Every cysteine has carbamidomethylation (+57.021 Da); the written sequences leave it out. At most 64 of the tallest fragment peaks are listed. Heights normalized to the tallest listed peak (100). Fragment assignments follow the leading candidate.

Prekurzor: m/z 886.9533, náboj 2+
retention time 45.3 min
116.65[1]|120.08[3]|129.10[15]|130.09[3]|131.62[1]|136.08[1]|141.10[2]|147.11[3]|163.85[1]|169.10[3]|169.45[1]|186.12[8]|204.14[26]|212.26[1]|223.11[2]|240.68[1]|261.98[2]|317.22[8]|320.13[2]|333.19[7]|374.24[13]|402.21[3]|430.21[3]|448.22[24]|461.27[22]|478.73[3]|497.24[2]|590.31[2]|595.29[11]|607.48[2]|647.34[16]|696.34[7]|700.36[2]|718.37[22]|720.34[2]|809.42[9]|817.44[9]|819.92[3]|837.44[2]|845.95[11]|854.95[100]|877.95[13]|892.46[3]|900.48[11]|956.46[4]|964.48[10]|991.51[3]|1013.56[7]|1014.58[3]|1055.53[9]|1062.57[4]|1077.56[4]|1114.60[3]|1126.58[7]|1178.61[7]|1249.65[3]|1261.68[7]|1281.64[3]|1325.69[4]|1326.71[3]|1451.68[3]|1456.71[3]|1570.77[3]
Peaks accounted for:
147.11  y1
204.14  y2
317.22  y3
374.24  y4
461.27  y5
590.31  y6
647.34  y7
718.37  y8
817.44  y9
964.48  y10
1077.56  y11
1178.61  y12
1325.69  y13
186.12  b2
333.19  b3
448.22  b4
595.29  b5
696.34  b6
809.42  b7
956.46  b8
478.73  b8++
1055.53  b9
1126.58  b10
129.10  y1-H2O
130.09  y1-NH3
700.36  y8-H2O
900.48  y10-CH4SO
1261.68  y13-CH4SO
1570.77  y15-NH3
169.10  b2-NH3
430.21  b4-H2O
892.46  b8-CH4SO
1062.57  b10-CH4SO
720.34  b14-NH3++
854.95  prec-CH4SO++
877.95  prec-H2O++
320.13  GFD internal
120.08  Imm-F
Sequence: KGFDFTLM(+15.99)VAGESGLGK
Confidence: very high
Modified residues: oxidation on M8
Elemental formula: C79H125N19O25S
Theoretical neutral mass: 1771.8815 Da
Matched intensity: 86%

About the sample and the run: Sample source (organism): Homo sapiens. Digested with trypsin. Fragmentation by HCD.